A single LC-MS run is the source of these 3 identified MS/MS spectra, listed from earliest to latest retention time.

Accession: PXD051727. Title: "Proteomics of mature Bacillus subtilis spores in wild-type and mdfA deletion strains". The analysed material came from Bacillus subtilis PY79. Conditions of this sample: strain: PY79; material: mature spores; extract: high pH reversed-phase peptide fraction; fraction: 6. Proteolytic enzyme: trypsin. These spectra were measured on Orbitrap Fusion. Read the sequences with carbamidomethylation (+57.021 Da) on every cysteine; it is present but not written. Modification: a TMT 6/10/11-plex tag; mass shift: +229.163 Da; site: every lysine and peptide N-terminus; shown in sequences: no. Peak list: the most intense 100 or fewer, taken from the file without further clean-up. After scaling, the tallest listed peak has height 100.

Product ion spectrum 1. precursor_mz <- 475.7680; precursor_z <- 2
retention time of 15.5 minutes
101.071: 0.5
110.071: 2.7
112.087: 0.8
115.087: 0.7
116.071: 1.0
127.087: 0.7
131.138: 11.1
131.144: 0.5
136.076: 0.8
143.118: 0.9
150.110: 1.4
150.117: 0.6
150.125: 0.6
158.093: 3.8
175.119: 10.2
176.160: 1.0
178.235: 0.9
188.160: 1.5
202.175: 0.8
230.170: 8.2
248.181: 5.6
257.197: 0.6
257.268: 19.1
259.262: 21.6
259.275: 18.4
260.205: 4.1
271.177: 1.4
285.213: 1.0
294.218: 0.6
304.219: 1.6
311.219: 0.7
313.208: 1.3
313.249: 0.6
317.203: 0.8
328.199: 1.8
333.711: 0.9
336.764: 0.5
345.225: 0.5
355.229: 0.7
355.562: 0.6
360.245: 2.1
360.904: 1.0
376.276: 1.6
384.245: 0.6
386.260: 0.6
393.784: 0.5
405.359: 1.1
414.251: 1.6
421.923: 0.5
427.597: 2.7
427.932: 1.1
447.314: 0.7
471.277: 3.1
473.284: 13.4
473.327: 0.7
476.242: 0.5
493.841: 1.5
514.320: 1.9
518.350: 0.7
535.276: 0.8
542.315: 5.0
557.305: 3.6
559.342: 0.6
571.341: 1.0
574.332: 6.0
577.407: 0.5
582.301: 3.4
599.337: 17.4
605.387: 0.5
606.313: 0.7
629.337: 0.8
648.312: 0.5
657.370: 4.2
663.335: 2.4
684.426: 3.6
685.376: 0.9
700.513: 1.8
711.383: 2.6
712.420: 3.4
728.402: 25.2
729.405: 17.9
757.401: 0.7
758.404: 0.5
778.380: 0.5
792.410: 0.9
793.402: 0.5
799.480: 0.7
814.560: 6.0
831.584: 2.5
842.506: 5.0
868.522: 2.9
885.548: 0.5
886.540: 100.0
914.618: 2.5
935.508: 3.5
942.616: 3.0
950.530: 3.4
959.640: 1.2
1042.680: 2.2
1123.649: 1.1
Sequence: M[Oxidation]TGAGLR [90%]
Modified residues: oxidation on M1 | Explained intensity: 24% | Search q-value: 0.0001
Assignments: 175.119 is y1; 345.225 is y3; 473.284 is y5; 574.332 is y6; 535.276 is b3; 606.313 is b4; 663.335 is b5; 158.093 is y1-NH3; 271.177 is y2-NH3; 328.199 is y3-NH3; 557.305 is y6-NH3; 471.277 is b3-CH4SO; 542.315 is b4-CH4SO; 599.337 is b5-CH4SO; 712.420 is b6-CH4SO; 950.530 is prec; 112.087 is imm. R-NH3; 230.170 is cleaved tag; 131.138 is tag reporter; 131.144 is tag reporter

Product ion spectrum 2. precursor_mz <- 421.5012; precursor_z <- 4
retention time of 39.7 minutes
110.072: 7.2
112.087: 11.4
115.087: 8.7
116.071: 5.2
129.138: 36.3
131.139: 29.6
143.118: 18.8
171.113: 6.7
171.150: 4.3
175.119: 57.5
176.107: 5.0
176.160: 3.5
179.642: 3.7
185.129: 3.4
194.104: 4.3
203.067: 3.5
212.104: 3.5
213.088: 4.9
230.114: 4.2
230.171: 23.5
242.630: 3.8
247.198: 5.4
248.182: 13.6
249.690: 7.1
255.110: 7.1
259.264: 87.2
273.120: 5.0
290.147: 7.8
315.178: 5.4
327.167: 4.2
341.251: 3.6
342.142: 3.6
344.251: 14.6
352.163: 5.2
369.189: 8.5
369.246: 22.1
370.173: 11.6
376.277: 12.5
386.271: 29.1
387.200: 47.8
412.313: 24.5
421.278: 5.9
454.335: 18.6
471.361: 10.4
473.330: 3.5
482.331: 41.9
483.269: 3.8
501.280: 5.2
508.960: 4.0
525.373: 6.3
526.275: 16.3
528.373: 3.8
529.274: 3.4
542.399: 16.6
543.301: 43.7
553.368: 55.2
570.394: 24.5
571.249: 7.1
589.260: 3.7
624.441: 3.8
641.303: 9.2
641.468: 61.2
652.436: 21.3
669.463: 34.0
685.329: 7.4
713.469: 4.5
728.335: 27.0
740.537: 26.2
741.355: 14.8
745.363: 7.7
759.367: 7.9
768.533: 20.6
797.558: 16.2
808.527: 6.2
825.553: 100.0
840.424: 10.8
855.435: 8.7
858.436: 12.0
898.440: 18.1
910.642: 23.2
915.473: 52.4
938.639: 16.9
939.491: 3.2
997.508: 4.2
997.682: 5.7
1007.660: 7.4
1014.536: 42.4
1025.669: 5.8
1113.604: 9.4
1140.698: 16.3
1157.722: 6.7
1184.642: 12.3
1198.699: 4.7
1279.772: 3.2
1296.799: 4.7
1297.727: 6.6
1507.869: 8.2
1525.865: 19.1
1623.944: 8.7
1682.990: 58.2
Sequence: RIAVVGLSDRPDR [99%]
Modified residues: only the fixed ones | Explained intensity: 72% | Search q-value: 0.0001
Assignments: 175.119 is y1; 290.147 is y2; 387.200 is y3; 194.104 is y3²⁺; 543.301 is y4; 745.363 is y6; 915.473 is y8; 1014.536 is y9; 1113.604 is y10; 1184.642 is y11; 1297.727 is y12; 386.271 is b1; 570.394 is b3; 669.463 is b4; 768.533 is b5; 825.553 is b6; 938.639 is b7; 1025.669 is b8; 1140.698 is b9; 1296.799 is b10; 273.120 is y2-NH3; 369.189 is y3-H2O; 370.173 is y3-NH3; 526.275 is y4-NH3; 641.303 is y5-NH3; 728.335 is y6-NH3; 898.440 is y8-NH3; 997.508 is y9-NH3; 482.331 is b2-NH3; 553.368 is b3-NH3; 652.436 is b4-NH3; 808.527 is b6-NH3; 1007.660 is b8-H2O; 1279.772 is b10-NH3; 471.361 is a2; 542.399 is a3; 641.468 is a4; 740.537 is a5; 797.558 is a6; 910.642 is a7; 997.682 is a8; 1682.990 is prec; 143.118 is internal AV-CO; 171.113 is internal AV; 185.129 is internal IA; 203.067 is internal SD; 213.088 is internal PD; 112.087 is imm. R-NH3; 230.171 is cleaved tag; 129.138 is tag reporter; 131.139 is tag reporter

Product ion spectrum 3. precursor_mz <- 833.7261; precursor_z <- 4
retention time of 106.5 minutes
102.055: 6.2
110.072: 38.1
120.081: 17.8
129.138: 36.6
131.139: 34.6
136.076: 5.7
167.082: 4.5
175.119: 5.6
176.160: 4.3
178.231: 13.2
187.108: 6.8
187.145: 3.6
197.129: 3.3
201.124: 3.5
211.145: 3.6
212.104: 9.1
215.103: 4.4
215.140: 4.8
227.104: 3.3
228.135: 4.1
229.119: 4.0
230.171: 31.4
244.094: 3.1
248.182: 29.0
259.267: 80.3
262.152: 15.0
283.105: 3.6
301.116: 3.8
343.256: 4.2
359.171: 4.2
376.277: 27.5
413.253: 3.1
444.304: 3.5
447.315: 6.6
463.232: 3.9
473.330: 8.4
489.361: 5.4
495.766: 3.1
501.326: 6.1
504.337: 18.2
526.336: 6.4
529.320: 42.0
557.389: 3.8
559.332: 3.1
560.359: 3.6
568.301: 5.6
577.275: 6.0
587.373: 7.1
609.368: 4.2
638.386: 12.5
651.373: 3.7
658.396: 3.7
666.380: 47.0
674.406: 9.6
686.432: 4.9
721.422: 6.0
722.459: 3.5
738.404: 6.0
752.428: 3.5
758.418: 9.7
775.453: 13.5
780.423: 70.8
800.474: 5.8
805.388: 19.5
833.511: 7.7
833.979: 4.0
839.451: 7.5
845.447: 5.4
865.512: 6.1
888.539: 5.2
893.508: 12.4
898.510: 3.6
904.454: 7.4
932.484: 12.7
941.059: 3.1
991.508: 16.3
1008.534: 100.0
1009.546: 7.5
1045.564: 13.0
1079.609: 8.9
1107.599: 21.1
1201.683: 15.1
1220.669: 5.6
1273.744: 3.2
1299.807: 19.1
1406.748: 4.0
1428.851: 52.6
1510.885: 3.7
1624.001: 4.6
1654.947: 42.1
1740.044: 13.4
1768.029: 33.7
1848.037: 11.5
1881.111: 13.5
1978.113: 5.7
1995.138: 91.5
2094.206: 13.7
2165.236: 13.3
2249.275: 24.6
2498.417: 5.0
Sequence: TIIENAAKEPEIIDVATLLTSM[Oxidation]GAK [90%]
Modified residues: oxidation on M22 | Explained intensity: 32% | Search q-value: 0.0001
Assignments: 376.277 is y1; 447.315 is y2; 504.337 is y3; 651.373 is y4; 738.404 is y5; 839.451 is y6; 444.304 is b2; 557.389 is b3; 686.432 is b4; 800.474 is b5; 1299.807 is b8; 1428.851 is b9; 1654.947 is b11; 1768.029 is b12; 1881.111 is b13; 941.059 is b13²⁺; 587.373 is y4-CH4SO; 674.406 is y5-CH4SO; 775.453 is y6-CH4SO; 888.539 is y7-CH4SO; 1220.669 is y10-NH3; 2249.275 is b17-H2O; 1740.044 is a12; 568.301 is internal PEIID; 102.055 is imm. E; 230.171 is cleaved tag; 129.138 is tag reporter; 131.139 is tag reporter